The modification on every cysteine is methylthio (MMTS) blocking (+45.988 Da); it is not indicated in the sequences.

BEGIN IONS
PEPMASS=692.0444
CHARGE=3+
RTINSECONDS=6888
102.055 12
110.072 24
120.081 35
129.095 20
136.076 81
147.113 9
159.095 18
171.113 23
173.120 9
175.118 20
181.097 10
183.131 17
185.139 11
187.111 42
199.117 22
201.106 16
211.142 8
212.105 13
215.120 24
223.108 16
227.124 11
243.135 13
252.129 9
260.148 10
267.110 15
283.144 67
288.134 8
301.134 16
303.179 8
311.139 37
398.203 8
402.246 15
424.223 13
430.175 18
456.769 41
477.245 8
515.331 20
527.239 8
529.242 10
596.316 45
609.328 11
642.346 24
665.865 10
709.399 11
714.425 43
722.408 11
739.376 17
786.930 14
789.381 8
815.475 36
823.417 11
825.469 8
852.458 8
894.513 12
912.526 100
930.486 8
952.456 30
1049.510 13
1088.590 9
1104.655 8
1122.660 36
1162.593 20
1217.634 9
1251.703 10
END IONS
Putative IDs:
#1 YFLVYHEPIPTAQLVQR, probability 99%
Monoisotopic mass: 2073.1047 Da
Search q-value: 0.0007
Source protein: Proteasome subunit alpha 2 (PSMA2, A0A8V0Y2L2)
Organism: Gallus gallus
Measured neutral mass: 2073.111 Da
Order not shown by the fragments: Y1-F2, V4-H6, A12-Q13
Labelled peaks:
- imm. E, 102.055
- imm. H, 110.072
- imm. F, 120.081
- imm. Y, 136.076
- y1, 175.118
- int. PI, 211.142
- int. HE, 267.110
- a2, 283.144
- y2, 303.179
- b2, 311.139
- int. PTAQ, 398.203
- y3, 402.246
- b3, 424.223
- int. YHE, 430.175
- y8 2+, 456.769
- int. HEPI, 477.245
- y4, 515.331
- int. VYHE, 529.242
- y6, 714.425
- y7, 815.475
- b6, 823.417
- y8-H2O, 894.513
- y8, 912.526
- b7, 952.456
- b8, 1049.510
- y10-H2O, 1104.655
- y10, 1122.660
- b9, 1162.593
- y11, 1251.703

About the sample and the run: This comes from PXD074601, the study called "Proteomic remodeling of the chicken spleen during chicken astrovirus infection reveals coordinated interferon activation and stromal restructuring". Sample from Gallus gallus. Experimental condition: strain: specific-pathogen-free White Leghorn; material: spleen; time: 4 days post-infection. The enzyme used for digestion was trypsin. The data come from Q Exactive.